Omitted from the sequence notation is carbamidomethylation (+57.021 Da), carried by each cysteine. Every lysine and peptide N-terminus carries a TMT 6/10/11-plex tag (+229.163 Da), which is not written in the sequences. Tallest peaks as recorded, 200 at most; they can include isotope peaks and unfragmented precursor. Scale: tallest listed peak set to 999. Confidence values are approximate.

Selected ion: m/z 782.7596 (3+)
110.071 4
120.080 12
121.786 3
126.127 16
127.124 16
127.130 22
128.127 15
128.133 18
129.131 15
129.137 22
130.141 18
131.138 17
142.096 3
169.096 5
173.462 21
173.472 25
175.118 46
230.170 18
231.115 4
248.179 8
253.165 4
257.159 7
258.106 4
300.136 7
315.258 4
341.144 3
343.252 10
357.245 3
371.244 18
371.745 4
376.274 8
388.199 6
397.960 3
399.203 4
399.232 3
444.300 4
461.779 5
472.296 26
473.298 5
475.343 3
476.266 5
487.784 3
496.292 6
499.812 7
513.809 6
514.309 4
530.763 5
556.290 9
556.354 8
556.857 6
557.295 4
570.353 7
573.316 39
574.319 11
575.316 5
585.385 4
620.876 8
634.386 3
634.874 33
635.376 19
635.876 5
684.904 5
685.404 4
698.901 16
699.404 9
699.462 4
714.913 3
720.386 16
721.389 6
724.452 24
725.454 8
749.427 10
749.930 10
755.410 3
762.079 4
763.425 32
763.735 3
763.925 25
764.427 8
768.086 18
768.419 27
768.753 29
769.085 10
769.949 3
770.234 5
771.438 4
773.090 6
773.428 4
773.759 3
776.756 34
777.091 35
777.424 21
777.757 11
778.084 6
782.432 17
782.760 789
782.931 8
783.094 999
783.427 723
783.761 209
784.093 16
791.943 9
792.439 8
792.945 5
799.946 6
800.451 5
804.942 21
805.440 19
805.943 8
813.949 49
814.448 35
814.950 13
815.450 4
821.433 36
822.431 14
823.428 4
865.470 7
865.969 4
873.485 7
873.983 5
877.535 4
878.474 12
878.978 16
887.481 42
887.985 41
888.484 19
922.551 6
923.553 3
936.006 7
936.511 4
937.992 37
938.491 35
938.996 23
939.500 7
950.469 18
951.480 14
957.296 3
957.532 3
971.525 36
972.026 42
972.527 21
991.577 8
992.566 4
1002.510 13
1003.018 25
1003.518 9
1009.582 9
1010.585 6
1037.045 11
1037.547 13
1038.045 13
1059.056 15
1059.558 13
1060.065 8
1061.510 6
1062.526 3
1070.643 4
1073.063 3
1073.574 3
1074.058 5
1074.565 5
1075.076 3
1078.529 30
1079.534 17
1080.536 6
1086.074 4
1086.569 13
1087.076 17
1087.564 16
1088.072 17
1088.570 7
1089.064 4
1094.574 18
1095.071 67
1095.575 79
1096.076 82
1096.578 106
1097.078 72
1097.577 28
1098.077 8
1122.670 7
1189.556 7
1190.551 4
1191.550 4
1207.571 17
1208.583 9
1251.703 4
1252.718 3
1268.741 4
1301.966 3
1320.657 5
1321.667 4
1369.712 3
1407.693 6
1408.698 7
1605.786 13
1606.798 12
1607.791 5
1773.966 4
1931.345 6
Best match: IELRPTSIEQETFPAMVR [very high, 99%]
Modifications: only the fixed ones; Theoretical neutral mass: 2345.2616 Da; Share of listed intensity explained: 81%; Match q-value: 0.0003; Organism: Chaetomium thermophilum
What each peak is:
mz,ion
120.080,immonium F
126.127,reporter
127.124,reporter
127.130,reporter
128.127,reporter
128.133,reporter
129.131,reporter
129.137,reporter
130.141,reporter
131.138,reporter
169.096,internal PA
175.118,y1
230.170,tag ion
231.115,internal MV
257.159,y2-17
258.106,internal EQ
300.136,internal PAM
315.258,a1
343.252,b1
371.244,b4^2
371.745,b4^2 M+1
388.199,y3-17
399.203,internal PAMV
399.232,internal ELR
444.300,a2
461.779,b6-17^2
472.296,b2
473.298,b2 M+1
476.266,y4
513.809,b7^2
514.309,b7^2 M+1
530.763,y9-18^2
556.290,y5-17
557.295,y5-17 M+1
570.353,b8^2
573.316,y5
574.319,y5 M+1
585.385,b3
634.874,b9^2
635.376,b9^2 M+1
635.876,b9^2 M+2
698.901,b10^2
699.404,b10^2 M+1
720.386,y6
721.389,y6 M+1
724.452,b4-17
725.454,b4-17 M+1
763.425,b11^2
763.925,b11^2 M+1
764.427,b11^2 M+2
776.756,p-18^3
777.091,p-18^3 M+1
777.424,p-18^3 M+2
777.757,p-18^3 M+3
782.760,p^3
783.094,p^3 M+1
783.427,p^3 M+2
783.761,p^3 M+3
804.942,b12-18^2
805.440,b12-18^2 M+1
805.943,b12-18^2 M+2
813.949,b12^2
814.448,b12^2 M+1
814.950,b12^2 M+2
815.450,b12^2 M+3
821.433,y7
822.431,y7 M+1
823.428,y7 M+2
878.474,b13-18^2
878.978,b13-17^2
887.481,b13^2
887.985,b13^2 M+1
888.484,b13^2 M+2
922.551,b6-17
923.553,b6-17 M+1
936.006,b14^2
936.511,b14^2 M+1
937.992,y16^2
938.491,y16^2 M+1
938.996,y16^2 M+2
939.500,y16^2 M+3
950.469,y8
951.480,y8 M+1
971.525,b15^2
972.026,b15^2 M+1
972.527,b15^2 M+2
1002.510,y17^2
1003.018,y17^2 M+1
1003.518,y17^2 M+2
1009.582,b7-17
1010.585,b7-17 M+1
1037.045,b16^2
1037.547,b16^2 M+1
1038.045,b16^2 M+2
1061.510,y9-17
1078.529,y9
1079.534,y9 M+1
1080.536,y9 M+2
1086.569,b17^2
1087.076,b17^2 M+1
1122.670,b8-17
1189.556,y10-18
1190.551,y10-18 M+1
1191.550,y10-18 M+2
1207.571,y10
1208.583,y10 M+1
1251.703,b9-17
1268.741,b9
1320.657,y11
1321.667,y11 M+1
1407.693,y12
1408.698,y12 M+1
1605.786,y14
1606.798,y14 M+1
1607.791,y14 M+2
1773.966,b13

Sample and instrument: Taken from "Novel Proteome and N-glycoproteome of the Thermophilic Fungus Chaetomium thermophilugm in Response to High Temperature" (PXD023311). The sample was obtained from Thermochaetoides thermophila. Conditions of this sample: strain: CGMCC 3.17990; material: mycelium; medium: CCM medium; time: 3 days growth; temperature: 30, 50 and 55 °C mixed in one TMT set; fraction: 8. Proteolysis: trypsin. Mass spectrometer: Q Exactive Plus. Fragmentation method: HCD.